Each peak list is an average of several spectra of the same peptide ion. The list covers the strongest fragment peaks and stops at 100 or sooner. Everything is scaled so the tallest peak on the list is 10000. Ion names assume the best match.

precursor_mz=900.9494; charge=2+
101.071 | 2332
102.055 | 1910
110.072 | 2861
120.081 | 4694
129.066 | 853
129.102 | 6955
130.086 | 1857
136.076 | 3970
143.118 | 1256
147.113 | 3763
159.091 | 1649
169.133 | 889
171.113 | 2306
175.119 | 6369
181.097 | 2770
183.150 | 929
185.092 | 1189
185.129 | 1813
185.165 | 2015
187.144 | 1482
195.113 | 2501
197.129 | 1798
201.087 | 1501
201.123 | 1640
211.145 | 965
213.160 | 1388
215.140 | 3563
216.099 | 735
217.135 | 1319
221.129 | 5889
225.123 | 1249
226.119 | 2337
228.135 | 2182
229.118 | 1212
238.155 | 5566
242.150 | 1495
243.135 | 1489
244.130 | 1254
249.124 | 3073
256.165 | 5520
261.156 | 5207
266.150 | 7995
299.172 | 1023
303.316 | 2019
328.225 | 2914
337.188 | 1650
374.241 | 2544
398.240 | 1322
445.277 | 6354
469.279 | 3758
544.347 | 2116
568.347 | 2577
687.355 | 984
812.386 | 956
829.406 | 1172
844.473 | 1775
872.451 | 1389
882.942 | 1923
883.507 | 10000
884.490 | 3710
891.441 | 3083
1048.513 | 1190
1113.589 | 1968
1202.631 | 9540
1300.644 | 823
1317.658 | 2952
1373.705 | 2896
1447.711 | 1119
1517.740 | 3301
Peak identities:
immonium Q	101.071
immonium E	102.055
immonium F	120.081
y1-H2O	129.102
y1-NH3	130.086
y1	147.113
immonium W	159.091
y2-NH3	244.130
a2	256.165
y2	261.156
b2-H2O	266.150
int(ALN)	299.172
b3-H2O	337.188
y3	374.241
int(VALN)	398.240
y4	445.277
y5	544.347
y7	844.473
y10	1202.631
y11-NH3	1300.644
y11	1317.658
y13	1517.740
Peptide: [+42.0106]-QLAEDPFNNWVALNK, probability 0.99
Bonds covered: 9 of 14 | Protein: Small ribosomal subunit protein bS1 (rpsA, P0AG67) | Protein positions: 435-449 | Order not shown by the fragments: Q1-L2, A3-E4, P6-N8, N9-W10

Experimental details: The sample originates from Escherichia coli. The fragmentation method was HCD.